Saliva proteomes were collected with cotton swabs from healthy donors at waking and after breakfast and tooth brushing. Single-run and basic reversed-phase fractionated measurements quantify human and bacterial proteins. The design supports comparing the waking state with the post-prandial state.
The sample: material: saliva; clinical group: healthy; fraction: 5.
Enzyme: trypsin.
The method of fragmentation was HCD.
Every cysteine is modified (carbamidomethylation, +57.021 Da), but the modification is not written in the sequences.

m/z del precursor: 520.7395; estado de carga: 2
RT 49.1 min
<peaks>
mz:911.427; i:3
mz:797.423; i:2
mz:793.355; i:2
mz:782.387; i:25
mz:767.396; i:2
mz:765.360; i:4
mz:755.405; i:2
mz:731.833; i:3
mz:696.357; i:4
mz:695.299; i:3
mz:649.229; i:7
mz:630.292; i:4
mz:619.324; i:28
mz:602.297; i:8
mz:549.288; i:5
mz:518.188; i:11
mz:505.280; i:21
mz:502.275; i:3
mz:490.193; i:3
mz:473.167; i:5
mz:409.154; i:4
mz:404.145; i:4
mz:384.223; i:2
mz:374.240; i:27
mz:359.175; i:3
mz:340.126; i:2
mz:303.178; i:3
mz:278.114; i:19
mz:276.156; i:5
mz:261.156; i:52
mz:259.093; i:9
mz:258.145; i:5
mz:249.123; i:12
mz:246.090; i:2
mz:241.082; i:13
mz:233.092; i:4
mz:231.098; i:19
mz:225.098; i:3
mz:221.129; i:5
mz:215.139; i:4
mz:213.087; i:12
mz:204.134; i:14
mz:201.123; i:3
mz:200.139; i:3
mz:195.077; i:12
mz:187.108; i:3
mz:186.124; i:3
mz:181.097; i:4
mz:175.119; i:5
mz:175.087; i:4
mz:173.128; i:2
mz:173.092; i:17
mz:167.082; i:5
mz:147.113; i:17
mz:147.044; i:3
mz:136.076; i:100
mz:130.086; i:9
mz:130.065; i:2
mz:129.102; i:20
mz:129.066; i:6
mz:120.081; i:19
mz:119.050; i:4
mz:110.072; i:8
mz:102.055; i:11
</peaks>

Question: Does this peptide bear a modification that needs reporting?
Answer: Yes. Modification list: deamidation on Q2.

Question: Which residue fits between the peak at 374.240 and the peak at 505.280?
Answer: The observed gap, 131.040, agrees with the residue mass of methionine (M), 131.040.

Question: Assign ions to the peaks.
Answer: 147.113 [y1] | 204.134 [y2] | 261.156 [y3] | 374.240 [y4] | 505.280 [y5] | 619.324 [y6] | 782.387 [y7] | 911.427 [y8] | 259.093 [b2] | 129.102 [y1-18] | 130.086 [y1-17] | 186.124 [y2-18] | 187.108 [y2-17] | 602.297 [y6-17] | 765.360 [y7-17] | 241.082 [b2-18] | 404.145 [b3-18] | 518.188 [b4-18] | 649.229 [b5-18] | 102.055 [a1] | 231.098 [a2] | 246.090 [internal-NM] | 278.114 [internal-YN] | 359.175 [internal-NML] | 409.154 [internal-YNM] | 136.076 [imm Y]

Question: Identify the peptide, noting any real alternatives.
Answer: EQ[Deamidated]YNMLGGK (confidence 0.99)

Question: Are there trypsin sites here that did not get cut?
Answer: None were missed.

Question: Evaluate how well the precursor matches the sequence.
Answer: Error 0.0 ppm vs. calculated m/z 520.7395.

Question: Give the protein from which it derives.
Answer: Desmoglein-1 (DSG1, Q02413), residues 451 to 459.